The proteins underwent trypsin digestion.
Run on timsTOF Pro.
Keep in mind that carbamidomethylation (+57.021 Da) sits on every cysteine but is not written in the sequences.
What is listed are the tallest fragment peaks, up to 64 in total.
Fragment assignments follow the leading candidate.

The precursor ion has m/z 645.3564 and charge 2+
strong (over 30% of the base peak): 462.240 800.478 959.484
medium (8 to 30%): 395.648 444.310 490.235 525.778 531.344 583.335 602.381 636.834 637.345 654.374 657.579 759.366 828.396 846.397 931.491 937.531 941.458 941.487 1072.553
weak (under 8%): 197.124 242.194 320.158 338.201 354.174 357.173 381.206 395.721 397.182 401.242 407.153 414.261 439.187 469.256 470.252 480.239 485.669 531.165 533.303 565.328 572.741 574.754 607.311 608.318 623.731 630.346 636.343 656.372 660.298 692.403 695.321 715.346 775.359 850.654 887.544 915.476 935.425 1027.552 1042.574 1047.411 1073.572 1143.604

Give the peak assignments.
m/z 444.310: y4
m/z 531.344: y5
m/z 602.381: y6
m/z 800.478: y8
m/z 937.531: y9
m/z 533.303: y10^2+
m/z 490.235: b4
m/z 759.366: b7
m/z 846.397: b8
m/z 959.484: b9
m/z 1143.604: b11
m/z 828.396: b8-18
m/z 197.124: a2
m/z 462.240: a4
m/z 931.491: a9
m/z 357.173: int. PTAS
m/z 470.252: int. PTASL
m/z 583.335: int. PTASLI

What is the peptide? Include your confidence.
#1 [Gln->pyro-Glu]-QIQHPTASLIAK 0.99

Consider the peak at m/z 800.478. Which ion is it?
The annotation at m/z 800.478 is y8, which stands for the last 8 residues (PTASLIAK), charge 1+.

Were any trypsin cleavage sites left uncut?
No missed cleavages.